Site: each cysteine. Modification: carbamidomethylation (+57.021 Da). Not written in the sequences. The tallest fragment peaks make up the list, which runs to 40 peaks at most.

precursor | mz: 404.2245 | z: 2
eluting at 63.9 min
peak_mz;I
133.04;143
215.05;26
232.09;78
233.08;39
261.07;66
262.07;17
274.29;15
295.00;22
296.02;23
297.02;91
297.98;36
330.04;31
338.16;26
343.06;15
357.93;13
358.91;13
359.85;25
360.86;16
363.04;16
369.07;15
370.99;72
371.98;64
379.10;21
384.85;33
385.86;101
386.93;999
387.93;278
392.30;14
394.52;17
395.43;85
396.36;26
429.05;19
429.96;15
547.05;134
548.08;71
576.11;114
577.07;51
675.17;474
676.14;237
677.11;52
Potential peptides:
1) IFPAFVN	confident
Error: +2.2 ppm
Share of listed intensity explained: 41%
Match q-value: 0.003
Observed mass: 806.434 Da
Order not fixed by the main ion series: I1-F2, P3-A4
Peak identities:
675.17  b6
676.14  b6 isotope
133.04  y1
547.05  y5
576.11  b5
395.43  precursor-H2O++
232.09  y2
261.07  b2
577.07  b5 isotope
330.04  a3
215.05  y2-NH3
379.10  y3

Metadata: Proteins were subjected to digestion with trypsin. Fragmentation type: CID. Fragment tolerance: 0.5 m/z.